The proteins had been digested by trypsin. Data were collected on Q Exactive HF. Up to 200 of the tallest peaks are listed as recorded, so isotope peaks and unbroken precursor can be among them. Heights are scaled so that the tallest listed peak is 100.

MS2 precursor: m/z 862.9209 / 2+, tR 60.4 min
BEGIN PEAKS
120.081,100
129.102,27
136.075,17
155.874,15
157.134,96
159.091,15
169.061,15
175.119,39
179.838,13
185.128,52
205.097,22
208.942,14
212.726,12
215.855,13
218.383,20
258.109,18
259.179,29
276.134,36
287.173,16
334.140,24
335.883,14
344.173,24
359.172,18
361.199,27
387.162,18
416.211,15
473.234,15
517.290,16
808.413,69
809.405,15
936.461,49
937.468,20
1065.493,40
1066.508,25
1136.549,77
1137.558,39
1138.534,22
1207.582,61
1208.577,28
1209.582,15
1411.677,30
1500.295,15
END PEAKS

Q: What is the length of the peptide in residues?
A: It has 16 residues.

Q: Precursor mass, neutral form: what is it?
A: 1723.827 Da, i.e. (m/z − 1.00728) × 2.

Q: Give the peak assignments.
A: 120.081 immonium F, 157.134 a2, 159.091 immonium W, 175.119 y1, 185.128 b2, 205.097 internal GF, 258.109 internal EQ, 276.134 internal GFA, 334.140 internal EGF, 344.173 y2-NH3, 361.199 y2, 517.290 y4, 808.413 y7, 936.461 y8, 937.468 y8 isotope, 1065.493 y9, 1136.549 y10, 1137.558 y10 isotope, 1207.582 y11, 1208.577 y11 isotope, 1209.582 y11 2nd isotope, 1411.677 y13

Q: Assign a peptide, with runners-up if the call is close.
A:
1. ALEGFAAEQGSFGVWR [high, 99%]

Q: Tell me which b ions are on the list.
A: b2.

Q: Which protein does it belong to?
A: SMP-30/Gluconolactonase/LRE-like region domain-containing protein (NFIA_095630, A1DAQ3, Neosartorya fischeri), residues 124 to 139.

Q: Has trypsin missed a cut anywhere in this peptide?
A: Zero.

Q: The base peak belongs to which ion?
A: Peak m/z 120.081 -> immonium F: the immonium ion of phenylalanine.